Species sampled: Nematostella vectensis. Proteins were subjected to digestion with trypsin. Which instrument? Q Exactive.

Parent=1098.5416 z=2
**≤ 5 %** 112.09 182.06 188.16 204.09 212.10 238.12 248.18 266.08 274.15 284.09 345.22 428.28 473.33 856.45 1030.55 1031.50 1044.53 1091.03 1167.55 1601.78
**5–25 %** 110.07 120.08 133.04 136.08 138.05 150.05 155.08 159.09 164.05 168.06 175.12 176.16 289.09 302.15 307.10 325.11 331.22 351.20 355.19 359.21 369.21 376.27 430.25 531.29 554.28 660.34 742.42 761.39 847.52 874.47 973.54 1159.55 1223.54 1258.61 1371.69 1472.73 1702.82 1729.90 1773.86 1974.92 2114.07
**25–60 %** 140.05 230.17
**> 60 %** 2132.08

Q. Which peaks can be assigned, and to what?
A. 175.12 [y1 +R], 345.22 [y3 +AV], 1223.54 [y11], 359.21 [b1 +(tmt)-E], 430.25 [b2 +A], 531.29 [b3 +T], 660.34 [b4 +E], 761.39 [b5 +T], 874.47 [b6 +L], 973.54 [b7 +V], 1030.55 [b8 +G], 742.42 [y7-CH4SO], 1159.55 [y11-CH4SO], 1258.61 [y12-CH4SO], 856.45 [b6-H2O], 331.22 [a1], 289.09 [internal GC(cam)A], 112.09 [imm(R-NH3)], 133.04 [imm(C(cam))], 230.17 [cleaved tag]

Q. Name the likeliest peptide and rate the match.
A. (tmt)-EATETLVGC(cam)AENLM(ox)SAVR (prob. 99%)

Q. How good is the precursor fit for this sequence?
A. Error in ppm: -3.6 (calculated m/z 1098.5455).

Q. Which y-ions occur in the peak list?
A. y1, y3 and y11.

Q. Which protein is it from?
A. Vinculin (NEMVEDRAFT_v1g245872, A7SKI3), residues 856 to 873.

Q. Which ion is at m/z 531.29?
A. Assignment for m/z 531.29: b3, i.e. the first 3 residues (EAT), charge 1+.